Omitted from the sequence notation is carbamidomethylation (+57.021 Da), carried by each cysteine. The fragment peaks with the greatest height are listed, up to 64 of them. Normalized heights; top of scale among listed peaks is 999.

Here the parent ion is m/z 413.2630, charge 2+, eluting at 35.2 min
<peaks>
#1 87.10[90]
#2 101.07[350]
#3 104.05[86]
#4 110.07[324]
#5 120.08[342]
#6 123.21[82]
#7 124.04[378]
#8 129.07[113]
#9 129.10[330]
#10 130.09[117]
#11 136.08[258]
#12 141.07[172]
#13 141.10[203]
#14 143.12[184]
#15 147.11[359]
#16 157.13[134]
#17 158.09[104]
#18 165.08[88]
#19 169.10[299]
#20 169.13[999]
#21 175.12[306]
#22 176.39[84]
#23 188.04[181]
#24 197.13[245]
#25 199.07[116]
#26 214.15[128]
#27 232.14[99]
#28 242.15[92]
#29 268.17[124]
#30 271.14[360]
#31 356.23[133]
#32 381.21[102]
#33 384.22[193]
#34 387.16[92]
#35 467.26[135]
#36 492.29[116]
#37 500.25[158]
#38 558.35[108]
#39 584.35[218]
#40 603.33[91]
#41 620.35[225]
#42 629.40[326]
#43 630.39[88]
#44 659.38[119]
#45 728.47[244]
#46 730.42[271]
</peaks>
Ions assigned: {"147.11": "y1 +K", "558.35": "y5", "629.40": "y6 +A", "728.47": "y7 +V", "197.13": "b2 +PV", "268.17": "b3 +A", "467.26": "b5 +AQ", "129.10": "y1-H2O", "130.09": "y1-NH3", "169.13": "a2", "242.15": "internal VAA", "271.14": "internal AAQ", "384.22": "internal AAQL", "101.07": "Imm-Q"}
Best match: PVAAQLVK (confidence 98%)
Molecular formula: C38H68N10O10; Mass error: -0.7 ppm; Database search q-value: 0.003; Protein's organism: Cupriavidus metallidurans; Observed mass: 824.511 Da

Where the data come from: This one is from Cupriavidus metallidurans CH34. Recorded for this sample: medium: Tris-buffered mineral salt medium with sodium gluconate. Enzyme: trypsin. Precursors were fragmented using HCD; instrument: Orbitrap Exploris 480.